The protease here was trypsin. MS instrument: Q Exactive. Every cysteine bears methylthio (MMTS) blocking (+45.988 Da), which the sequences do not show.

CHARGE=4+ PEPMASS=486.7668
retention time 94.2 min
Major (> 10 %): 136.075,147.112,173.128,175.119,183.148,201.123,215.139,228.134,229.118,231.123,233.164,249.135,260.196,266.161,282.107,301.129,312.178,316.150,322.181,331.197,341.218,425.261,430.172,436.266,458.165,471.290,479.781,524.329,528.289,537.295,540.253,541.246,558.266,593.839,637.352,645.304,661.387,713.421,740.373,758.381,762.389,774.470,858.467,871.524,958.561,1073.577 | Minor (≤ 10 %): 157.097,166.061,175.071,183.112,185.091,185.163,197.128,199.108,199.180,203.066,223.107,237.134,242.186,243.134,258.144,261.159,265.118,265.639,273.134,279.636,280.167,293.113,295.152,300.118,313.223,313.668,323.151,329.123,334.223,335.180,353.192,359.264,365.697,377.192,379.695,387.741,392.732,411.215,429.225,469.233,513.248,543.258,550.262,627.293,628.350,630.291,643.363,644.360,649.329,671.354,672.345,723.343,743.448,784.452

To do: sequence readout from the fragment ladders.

Converting the precursor at m/z 486.7668 (4+) to neutral mass gives 1943.038 Da.

y series | from C-terminus | start H2O + H+ (19.018):
y1 175.119: +156.101 = R
y2 312.178: +137.059 = H
y3 425.261: +113.083 = L/I
y4 524.329: +99.068 = V
y5 661.387: +137.058 = H
y6 774.470: +113.083 = L/I
y7 871.524: +97.054 = P
y8 958.561: +87.037 = S
y9 1073.577: +115.016 = D
Last y -> MH+ (whole peptide): 870.47 = a stretch of undetermined residues

b ladder, read from the N-terminal end, beginning with a proton (1.007):
b2 266.161: +265.154 = a mass that would fit H + K
b3 429.225: +163.064 = Y
b4 558.266: +129.041 = E
b5 671.354: +113.088 = L/I
b6 758.381: +87.027 = S

The complement of y 1073.577 lies 113.09 from b 758.381: L/I

Sequence with mass gaps: {265.154}YELSLDSPLHVLHR. I and L are not distinguished.

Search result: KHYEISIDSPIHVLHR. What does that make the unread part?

- KH: calculated 265.154, observed 265.154
Its calculated mass is 1943.038 Da, and the precursor gives 1943.038.

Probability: 99%
Fragment matches:
- y5, 661.387
- internal IS-CO, 173.128
- y4, 524.329
- y3, 425.261
- y9++, 537.295
- y7++, 436.266
- y1, 175.119
- y5++, 331.197
- y8++, 479.781
- b4, 558.266
- y7, 871.524
- imm Y, 136.075
- internal IS, 201.123
- y6, 774.470
- b6, 758.381
- b2, 266.161
- y11++, 637.352
- y2, 312.178
- y9, 1073.577
- b6-H2O, 740.373
- y9-H2O++, 528.289
- internal DSP-H2O, 282.107
- b4-H2O, 540.253
- y10++, 593.839
- internal HYE, 430.172
- internal EI-CO, 215.139
- internal SID, 316.150
- internal ID, 229.118
- y8, 958.561
- b2-NH3, 249.135
- internal HY, 301.129
- b5, 671.354
- b4++, 279.636
- internal SP-CO, 157.097
- internal IS-H2O, 183.112
- internal YE, 293.113
- y11-H2O++, 628.350
- internal YE-CO, 265.118
- internal SP, 185.091
- b3-H2O, 411.215
- internal DSP, 300.118
- internal DS-CO, 175.071
- internal HV, 237.134
- internal HYEI, 543.258
- internal HY-CO, 273.134
- internal DS, 203.066
- b3, 429.225
- y6++, 387.741
- internal EI, 243.134
- y5-NH3, 644.360
- b6++, 379.695
- y2-NH3, 295.152